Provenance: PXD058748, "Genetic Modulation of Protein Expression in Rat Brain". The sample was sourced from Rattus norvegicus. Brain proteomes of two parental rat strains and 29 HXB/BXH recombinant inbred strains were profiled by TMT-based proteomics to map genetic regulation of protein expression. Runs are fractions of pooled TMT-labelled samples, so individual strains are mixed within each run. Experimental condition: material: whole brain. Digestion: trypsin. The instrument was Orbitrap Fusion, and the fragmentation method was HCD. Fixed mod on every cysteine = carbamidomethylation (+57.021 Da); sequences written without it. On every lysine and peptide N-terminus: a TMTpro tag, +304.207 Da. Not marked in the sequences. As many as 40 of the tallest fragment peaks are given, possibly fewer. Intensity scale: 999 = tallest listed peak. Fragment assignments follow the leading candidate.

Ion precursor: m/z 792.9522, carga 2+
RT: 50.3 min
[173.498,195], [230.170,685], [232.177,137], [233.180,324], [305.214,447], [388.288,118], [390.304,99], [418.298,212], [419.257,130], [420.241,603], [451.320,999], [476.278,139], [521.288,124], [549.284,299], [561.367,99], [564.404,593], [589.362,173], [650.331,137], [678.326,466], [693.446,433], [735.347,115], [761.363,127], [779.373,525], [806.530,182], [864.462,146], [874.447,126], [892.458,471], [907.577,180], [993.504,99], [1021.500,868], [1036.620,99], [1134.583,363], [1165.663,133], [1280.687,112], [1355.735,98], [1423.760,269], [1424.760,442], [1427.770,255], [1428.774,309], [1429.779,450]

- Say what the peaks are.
  451.320 y1 +K; 564.404 y2 +L; 693.446 y3 +E; 806.530 y4 +L; 907.577 y5 +T; 1036.620 y6 +E; 1165.663 y7 +E; 420.241 b1 +D; 549.284 b2 +E; 678.326 b3 +E; 779.373 b4 +T; 892.458 b5 +L; 1021.500 b6 +E; 1134.583 b7 +L; 761.363 b4-H2O; 874.447 b5-H2O; 521.288 a2; 650.331 a3; 864.462 a5; 993.504 a6; 305.214 cleaved tag

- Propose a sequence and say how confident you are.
  1. DEETLELK [99%]

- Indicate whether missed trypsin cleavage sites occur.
  It has none.